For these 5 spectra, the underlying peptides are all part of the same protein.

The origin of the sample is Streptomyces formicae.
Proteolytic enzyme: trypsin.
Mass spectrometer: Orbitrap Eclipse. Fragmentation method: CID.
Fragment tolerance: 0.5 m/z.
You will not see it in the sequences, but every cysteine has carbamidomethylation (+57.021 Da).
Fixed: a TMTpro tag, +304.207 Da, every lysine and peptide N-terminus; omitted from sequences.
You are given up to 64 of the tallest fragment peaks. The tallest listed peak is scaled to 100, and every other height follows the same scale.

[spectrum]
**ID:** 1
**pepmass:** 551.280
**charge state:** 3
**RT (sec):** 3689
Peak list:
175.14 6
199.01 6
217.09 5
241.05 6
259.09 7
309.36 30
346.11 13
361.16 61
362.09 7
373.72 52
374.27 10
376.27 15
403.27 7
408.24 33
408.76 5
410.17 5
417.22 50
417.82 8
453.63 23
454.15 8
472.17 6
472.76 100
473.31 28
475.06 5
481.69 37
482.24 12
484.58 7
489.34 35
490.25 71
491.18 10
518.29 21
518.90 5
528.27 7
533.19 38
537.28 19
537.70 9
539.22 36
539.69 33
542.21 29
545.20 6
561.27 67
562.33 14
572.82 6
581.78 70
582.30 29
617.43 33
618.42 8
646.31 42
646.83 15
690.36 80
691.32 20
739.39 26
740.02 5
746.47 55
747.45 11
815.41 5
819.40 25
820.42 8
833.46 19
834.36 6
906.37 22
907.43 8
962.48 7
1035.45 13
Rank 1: ALQESEEAEWR
Assignment confidence: 99%
Assigned peaks: 175.14 y1 | 361.16 y2 | 490.25 y3 | 561.27 y4 | 690.36 y5 | 346.11 y5^2 | 819.40 y6 | 410.17 y6^2 | 906.37 y7 | 453.63 y7^2 | 1035.45 y8 | 518.29 y8^2 | 376.27 b1 | 489.34 b2 | 617.43 b3 | 746.47 b4 | 833.46 b5 | 417.22 b5^2 | 962.48 b6 | 481.69 b6^2 | 581.78 b8^2 | 646.31 b9^2 | 739.39 b10^2 | 815.41 b5-H2O | 408.24 b5-H2O^2 | 472.76 b6-H2O^2 | 537.28 b7-H2O^2 | 572.82 b8-H2O^2 | 362.09 y2 13C | 491.18 y3 13C | 562.33 y4 13C | 618.42 b3 13C | 691.32 y5 13C | 747.45 b4 13C | 820.42 y6 13C | 834.36 b5 13C | 907.43 y7 13C

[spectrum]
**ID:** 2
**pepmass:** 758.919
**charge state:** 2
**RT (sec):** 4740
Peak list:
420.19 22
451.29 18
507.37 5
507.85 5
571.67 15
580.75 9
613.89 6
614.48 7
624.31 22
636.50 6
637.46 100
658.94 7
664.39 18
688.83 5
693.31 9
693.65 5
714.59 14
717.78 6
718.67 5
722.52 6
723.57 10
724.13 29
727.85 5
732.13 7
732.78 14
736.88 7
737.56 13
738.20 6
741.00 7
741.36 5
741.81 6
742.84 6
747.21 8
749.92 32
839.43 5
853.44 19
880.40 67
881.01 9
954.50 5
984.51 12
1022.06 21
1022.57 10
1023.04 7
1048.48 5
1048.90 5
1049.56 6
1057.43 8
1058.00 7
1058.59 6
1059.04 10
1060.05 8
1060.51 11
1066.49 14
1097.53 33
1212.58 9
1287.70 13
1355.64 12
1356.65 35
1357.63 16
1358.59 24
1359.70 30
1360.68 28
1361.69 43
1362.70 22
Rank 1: DLMTDWK
Assignment confidence: 99%
Assigned peaks: 451.29 y1 | 637.46 y2 | 853.44 y4 | 984.51 y5 | 1097.53 y6 | 420.19 b1 | 664.39 b3 | 880.40 b5 | 1066.49 b6 | 1048.48 b6-H2O | 749.92 prec-H2O^2

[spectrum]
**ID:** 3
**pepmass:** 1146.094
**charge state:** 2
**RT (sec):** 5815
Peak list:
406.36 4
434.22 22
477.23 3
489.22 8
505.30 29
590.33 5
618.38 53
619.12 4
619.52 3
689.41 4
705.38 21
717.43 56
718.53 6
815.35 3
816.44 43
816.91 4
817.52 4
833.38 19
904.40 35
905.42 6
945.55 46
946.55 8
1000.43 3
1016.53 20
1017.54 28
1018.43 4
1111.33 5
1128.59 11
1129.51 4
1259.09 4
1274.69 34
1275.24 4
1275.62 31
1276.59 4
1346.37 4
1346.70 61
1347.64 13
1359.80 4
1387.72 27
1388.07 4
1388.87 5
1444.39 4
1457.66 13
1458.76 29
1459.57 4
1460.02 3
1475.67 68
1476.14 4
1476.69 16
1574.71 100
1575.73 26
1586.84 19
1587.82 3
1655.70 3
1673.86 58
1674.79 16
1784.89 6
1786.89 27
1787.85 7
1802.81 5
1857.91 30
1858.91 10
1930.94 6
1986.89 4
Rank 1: EALVVEAEELAQSEQWR
Assignment confidence: 99%
Assigned peaks: 489.22 y3 | 705.38 y5 | 833.38 y6 | 904.40 y7 | 1017.54 y8 | 1275.62 y10 | 1346.70 y11 | 1475.67 y12 | 1574.71 y13 | 1786.89 y15 | 1857.91 y16 | 434.22 b1 | 505.30 b2 | 717.43 b4 | 816.44 b5 | 945.55 b6 | 1016.53 b7 | 1274.69 b9 | 1387.72 b10 | 1458.76 b11 | 1586.84 b12 | 1802.81 b14 | 1930.94 b15 | 815.35 y6-H2O | 1000.43 y8-NH3 | 1457.66 y12-H2O | 1655.70 y14-H2O | 1784.89 b14-H2O | 406.36 a1 | 477.23 a2 | 590.33 a3 | 689.41 a4 | 1359.80 a10 | 618.38 b3 or y4 | 1128.59 y9-H2O or b8-NH3 | 1673.86 y14 or b13 | 718.53 b4 13C | 905.42 y7 13C | 946.55 b6 13C | 1018.43 y8 13C | 1276.59 y10 13C | 1347.64 y11 13C | 1459.57 b11 13C | 1575.73 y13 13C | 1587.82 b12 13C | 1787.85 y15 13C | 1858.91 y16 13C

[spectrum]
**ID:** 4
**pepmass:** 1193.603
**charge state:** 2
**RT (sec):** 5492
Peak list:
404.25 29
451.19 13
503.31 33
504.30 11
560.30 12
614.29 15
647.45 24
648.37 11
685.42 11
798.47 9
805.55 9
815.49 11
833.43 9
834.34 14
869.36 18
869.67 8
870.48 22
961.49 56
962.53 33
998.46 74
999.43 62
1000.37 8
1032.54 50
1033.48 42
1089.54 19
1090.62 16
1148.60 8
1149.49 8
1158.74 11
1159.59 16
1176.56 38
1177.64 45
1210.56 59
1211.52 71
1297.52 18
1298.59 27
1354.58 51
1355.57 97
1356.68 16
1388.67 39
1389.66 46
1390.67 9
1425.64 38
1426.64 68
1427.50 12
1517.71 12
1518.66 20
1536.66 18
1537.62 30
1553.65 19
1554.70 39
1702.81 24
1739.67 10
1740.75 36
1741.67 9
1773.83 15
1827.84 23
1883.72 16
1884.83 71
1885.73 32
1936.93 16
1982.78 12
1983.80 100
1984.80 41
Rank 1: VVGSWQAGSPDEALAYFER
Assignment confidence: 99%
Assigned peaks: 451.19 y3 | 614.29 y4 | 685.42 y5 | 798.47 y6 | 869.36 y7 | 998.46 y8 | 1210.56 y10 | 1297.52 y11 | 1354.58 y12 | 1425.64 y13 | 1553.65 y14 | 1739.67 y15 | 870.48 y15^2 | 1883.72 y17 | 1982.78 y18 | 404.25 b1 | 503.31 b2 | 560.30 b3 | 647.45 b4 | 833.43 b5 | 961.49 b6 | 1032.54 b7 | 1089.54 b8 | 1176.56 b9 | 1388.67 b11 | 1517.71 b12 | 1536.66 y14-NH3 | 815.49 b5-H2O | 1159.59 b9-NH3 | 805.55 a5 | 1148.60 a9 | 504.30 b2 13C | 648.37 b4 13C | 962.53 b6 13C | 1033.48 b7 13C | 1090.62 b8 13C

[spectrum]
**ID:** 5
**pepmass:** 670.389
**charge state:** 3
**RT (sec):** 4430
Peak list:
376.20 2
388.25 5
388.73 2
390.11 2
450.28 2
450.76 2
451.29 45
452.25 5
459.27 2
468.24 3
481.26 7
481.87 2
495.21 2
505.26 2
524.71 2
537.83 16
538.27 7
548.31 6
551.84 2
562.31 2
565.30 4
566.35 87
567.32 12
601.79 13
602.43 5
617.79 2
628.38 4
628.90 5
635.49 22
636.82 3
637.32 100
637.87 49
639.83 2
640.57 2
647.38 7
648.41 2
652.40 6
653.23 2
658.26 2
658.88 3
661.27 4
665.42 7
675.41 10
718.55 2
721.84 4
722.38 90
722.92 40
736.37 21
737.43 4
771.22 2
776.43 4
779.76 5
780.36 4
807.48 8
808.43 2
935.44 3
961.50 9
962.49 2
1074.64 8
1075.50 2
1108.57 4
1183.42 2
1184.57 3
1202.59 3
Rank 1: AEGLTGQLQAAVDK
Assignment confidence: 99%
Assigned peaks: 451.29 y1 | 566.35 y2 | 665.42 y3 | 736.37 y4 | 807.48 y5 | 468.24 y6^2 | 376.20 b1 | 505.26 b2 | 562.31 b3 | 675.41 b4 | 776.43 b5 | 961.50 b7 | 481.26 b7^2 | 1074.64 b8 | 537.83 b8^2 | 1202.59 b9 | 601.79 b9^2 | 637.32 b10^2 | 722.38 b12^2 | 548.31 y2-H2O | 452.25 y1 13C | 567.32 y2 13C | 737.43 y4 13C | 808.43 y5 13C | 962.49 b7 13C | 1075.50 b8 13C

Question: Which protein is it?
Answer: ATPase involved in DNA repair (KY5_1296, A0A291Q4B5).

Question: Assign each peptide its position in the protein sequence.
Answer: VVGSWQAGSPDEALAYFER (26-44), EALVVEAEELAQSEQWR (127-143), DLMTDWK (228-234), ALQESEEAEWR (334-344), AEGLTGQLQAAVDK (354-367).

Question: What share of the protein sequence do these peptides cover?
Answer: Coverage: 68 of 410 residues, 17%.